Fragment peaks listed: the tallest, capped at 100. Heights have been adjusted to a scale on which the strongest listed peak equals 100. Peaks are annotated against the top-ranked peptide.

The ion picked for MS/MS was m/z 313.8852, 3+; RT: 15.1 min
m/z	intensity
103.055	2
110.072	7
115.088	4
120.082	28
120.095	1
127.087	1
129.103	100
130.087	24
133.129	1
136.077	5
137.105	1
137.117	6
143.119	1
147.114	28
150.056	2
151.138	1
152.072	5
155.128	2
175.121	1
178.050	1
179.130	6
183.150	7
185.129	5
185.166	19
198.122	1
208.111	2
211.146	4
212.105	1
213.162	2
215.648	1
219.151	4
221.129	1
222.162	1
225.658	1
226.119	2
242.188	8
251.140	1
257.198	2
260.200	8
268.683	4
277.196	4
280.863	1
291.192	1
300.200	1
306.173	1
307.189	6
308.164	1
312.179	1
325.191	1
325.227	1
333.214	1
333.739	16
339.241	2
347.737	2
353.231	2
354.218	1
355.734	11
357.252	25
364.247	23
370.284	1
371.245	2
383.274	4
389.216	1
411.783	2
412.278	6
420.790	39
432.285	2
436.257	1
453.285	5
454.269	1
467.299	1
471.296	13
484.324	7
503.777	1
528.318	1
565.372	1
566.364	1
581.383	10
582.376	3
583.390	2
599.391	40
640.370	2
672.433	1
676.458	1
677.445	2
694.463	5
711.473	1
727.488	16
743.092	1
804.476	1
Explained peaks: 147.114 (y1), 260.200 (y2), 357.252 (y3), 179.130 (y3^2+), 471.296 (y4), 599.391 (y5), 300.200 (y5^2+), 727.488 (y6), 364.247 (y6^2+), 420.790 (y7^2+), 280.863 (y7^3+), 213.162 (b2), 129.103 (y1-H2O), 130.087 (y1-NH3), 242.188 (y2-H2O), 339.241 (y3-H2O), 453.285 (y4-H2O), 454.269 (y4-NH3), 355.734 (y6-NH3^2+), 412.278 (y7-NH3^2+), 566.364 (b5-NH3), 185.166 (a2), 183.150 (int(PL-CO)), 211.146 (int(PL)), 212.105 (int(NP)), 257.198 (int(KK)), 325.191 (int(NPL)), 370.284 (int(LKK)), 371.245 (int(KKN)), 484.324 (int(LKKN))
Match: VLKKNPLK 99%
Modifications: none
Calculated mass: 938.6277 Da
Backbone bonds with an ion: 7 of 7
Protein match: Large ribosomal subunit protein uL4 (RPL4, P36578)
Precursor neutral mass: 938.634 Da

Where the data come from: The biological source of the sample is Homo sapiens. Sample conditions: extract: whole proteome; method: triplex SILAC (light/medium/heavy), basic reversed-phase fractionation, Q Exactive; silac mix: light DMSO, medium lenalidomide 1 uM, heavy lenalidomide 10 uM; fraction: 22. The sample was digested using trypsin. The spectra were recorded with HCD fragmentation.